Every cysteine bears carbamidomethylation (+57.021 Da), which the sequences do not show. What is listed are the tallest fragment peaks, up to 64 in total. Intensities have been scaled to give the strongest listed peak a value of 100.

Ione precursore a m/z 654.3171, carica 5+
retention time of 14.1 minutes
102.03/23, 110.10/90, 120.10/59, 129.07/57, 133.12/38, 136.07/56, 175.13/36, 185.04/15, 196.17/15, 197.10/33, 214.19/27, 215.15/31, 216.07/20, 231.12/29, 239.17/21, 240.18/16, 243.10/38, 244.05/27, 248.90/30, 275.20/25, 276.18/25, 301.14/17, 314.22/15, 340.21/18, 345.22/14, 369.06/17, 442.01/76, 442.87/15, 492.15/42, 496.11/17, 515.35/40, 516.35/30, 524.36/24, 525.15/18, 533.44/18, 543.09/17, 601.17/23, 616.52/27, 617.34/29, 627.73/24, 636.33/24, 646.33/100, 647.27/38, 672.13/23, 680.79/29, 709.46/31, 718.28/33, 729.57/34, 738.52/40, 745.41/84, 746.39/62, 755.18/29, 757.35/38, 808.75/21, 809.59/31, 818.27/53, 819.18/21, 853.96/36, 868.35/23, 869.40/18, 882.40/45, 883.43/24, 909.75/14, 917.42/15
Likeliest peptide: QIYHTELEKYEQACNEFTTHVMNLLR
Assignment confidence: 0.99
Lower-ranked matches: none found
Monoisotopic mass: 3266.5489 Da | Precursor mass error: +0.1 ppm | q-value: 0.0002 | Measured neutral mass: 3266.549 Da | Order not shown by the fragments: Q1-H4, T5-K9, Y10-E11, Q12-A13, C14-N15, F17-T19, N23-L25
Matched peaks: 646.33 -> y5; 110.10 -> immonium H; 745.41 -> y6; 120.10 -> immonium F; 136.07 -> immonium Y; 818.27 -> y13^2; 882.40 -> y7; 515.35 -> y4; 647.27 -> y5 13C; 175.13 -> y1; 709.46 -> y17^3; 680.79 -> y11^2; 214.19 -> a2; 616.52 -> y10^2; 883.43 -> y7 13C; 868.35 -> b7-17; 917.42 -> y15^2; 909.75 -> y22^3

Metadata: Digestion: trypsin. Spectra were acquired on Orbitrap Fusion Lumos. Fragment m/z values are accurate only to about 0.5.